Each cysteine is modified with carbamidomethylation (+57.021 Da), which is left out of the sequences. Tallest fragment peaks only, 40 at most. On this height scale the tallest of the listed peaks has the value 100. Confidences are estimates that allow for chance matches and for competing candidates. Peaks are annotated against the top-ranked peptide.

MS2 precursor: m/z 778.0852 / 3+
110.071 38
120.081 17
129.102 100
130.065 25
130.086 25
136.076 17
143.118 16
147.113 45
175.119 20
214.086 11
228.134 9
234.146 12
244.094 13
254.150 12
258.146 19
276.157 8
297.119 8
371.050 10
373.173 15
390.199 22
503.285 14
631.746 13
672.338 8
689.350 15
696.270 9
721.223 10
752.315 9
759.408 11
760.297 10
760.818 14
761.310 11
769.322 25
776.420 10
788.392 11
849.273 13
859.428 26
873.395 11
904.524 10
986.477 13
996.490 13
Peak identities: 147.113: y(1) +K, 234.146: y(2) +S, 776.420: y(7), 904.524: y(8) +K, 873.395: b(7), 986.477: b(8) +L, 129.102: y(1)-H2O, 130.086: y(1)-NH3
Candidate: KTEEQQELLESLKQELATSK
Conf.: very likely, 90%
Other candidates: none found
Modifications: none | Calculated monoisotopic mass: 2331.2169 Da | Backbone bonds with an ion: 6 of 19 | From protein: Huntingtin-interacting protein 1 (HIP1, A0A5F9C7A3) | Location: 578-597 | Observed mass: 2331.234 Da

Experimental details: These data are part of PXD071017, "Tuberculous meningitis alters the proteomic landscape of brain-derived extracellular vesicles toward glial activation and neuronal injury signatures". Sample organism: Oryctolagus cuniculus. Experimental condition: material: brain-derived extracellular vesicles. Protein digestion was performed with trypsin. The mass spectrometer used for acquisition was Orbitrap Exploris 240.